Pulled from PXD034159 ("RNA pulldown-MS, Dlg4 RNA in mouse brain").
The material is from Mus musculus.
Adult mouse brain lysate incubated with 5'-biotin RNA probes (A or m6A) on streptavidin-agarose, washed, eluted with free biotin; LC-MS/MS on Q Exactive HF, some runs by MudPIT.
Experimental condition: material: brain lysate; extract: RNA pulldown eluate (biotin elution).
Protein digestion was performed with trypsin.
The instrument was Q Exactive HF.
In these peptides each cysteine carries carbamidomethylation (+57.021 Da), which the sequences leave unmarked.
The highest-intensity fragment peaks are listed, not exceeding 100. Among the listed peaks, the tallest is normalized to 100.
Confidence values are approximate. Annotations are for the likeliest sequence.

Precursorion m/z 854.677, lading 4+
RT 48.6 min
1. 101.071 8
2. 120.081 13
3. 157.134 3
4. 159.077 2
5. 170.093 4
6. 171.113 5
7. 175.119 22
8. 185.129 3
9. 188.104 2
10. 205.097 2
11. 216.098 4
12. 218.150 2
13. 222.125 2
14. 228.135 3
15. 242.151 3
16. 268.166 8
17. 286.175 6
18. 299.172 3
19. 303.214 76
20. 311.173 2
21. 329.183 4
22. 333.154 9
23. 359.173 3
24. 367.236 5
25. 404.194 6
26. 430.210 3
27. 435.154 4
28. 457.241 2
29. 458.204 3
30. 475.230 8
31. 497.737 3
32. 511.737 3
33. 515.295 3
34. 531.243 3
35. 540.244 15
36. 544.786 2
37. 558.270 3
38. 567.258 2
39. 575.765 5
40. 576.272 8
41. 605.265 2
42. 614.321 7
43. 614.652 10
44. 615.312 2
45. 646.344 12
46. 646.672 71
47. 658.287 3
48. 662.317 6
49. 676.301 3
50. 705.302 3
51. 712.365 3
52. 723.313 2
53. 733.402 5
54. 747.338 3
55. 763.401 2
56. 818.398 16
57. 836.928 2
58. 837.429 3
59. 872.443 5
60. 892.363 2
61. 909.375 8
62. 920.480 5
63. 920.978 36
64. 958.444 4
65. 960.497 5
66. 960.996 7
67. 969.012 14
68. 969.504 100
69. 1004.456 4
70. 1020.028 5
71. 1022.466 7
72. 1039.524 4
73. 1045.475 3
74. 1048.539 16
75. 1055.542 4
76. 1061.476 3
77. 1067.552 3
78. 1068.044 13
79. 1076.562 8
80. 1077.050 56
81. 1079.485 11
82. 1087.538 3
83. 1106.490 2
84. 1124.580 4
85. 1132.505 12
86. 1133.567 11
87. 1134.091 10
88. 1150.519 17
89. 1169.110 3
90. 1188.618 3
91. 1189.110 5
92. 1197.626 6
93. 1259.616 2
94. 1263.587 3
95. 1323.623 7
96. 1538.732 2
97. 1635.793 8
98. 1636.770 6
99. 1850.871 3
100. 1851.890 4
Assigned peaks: 175.12 [y1]; 303.21 [y2]; 515.30 [y4]; 733.40 [y6]; 763.40 [y14^2]; 836.93 [y15^2]; 872.44 [y16^2]; 920.98 [y17^2]; 614.32 [y17^3]; 969.50 [y18^2]; 646.67 [y18^3]; 1020.03 [y19^2]; 1048.54 [y20^2]; 1077.05 [y21^2]; 1169.11 [y23^2]; 1197.63 [y24^2]; 205.10 [b2]; 333.15 [b3]; 404.19 [b4]; 475.23 [b5]; 576.27 [b6]; 723.31 [b7]; 909.38 [b9]; 1022.47 [b10]; 1079.49 [b11]; 1150.52 [b12]; 960.50 [y18-H2O^2]; 961.00 [y18-NH3^2]; 1039.52 [y20-H2O^2]; 1068.04 [y21-H2O^2]; 1124.58 [y22-H2O^2]; 1188.62 [y24-H2O^2]; 1189.11 [y24-NH3^2]; 458.20 [b5-NH3]; 558.27 [b6-H2O]; 705.30 [b7-H2O]; 1004.46 [b10-H2O]; 1061.48 [b11-H2O]; 1132.51 [b12-H2O]; 157.13 [int(AI-CO)]; 159.08 [int(GT)]; 171.11 [int(GI)]; 185.13 [int(AI)]; 216.10 [int(GGT)]; 228.14 [int(GIG)]; 242.15 [int(IGA)]; 299.17 [int(GIGA)]; 329.18 [int(IGGT)]; 430.21 [int(PAFN)]; 435.15 [int(TM(+15.99)EG)]; 101.07 [immonium Q]; 120.08 [immonium F]; 614.65 [y17^3 M+1]; 837.43 [y15^2 M+1]
Match: FGQAATM(+15.99)EGIGAIGGTPPAFNRPAPGAEFAPN(+0.98)KR
Probability: 98%
PTMs: oxidation on M7 and deamidation on N32
Molecular formula: C151H231N43O46S
Calculated mass: 3414.6779 Da
Explained intensity: 74%
Cleavages seen: 22 of 33
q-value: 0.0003
Source protein: Non-POU domain-containing octamer-binding protein (Nono, Q99K48)
Position in protein: 437-470
Stretches of unproven order: F1-G2, E8-G9, N21-E28, F29-A30, P31-N32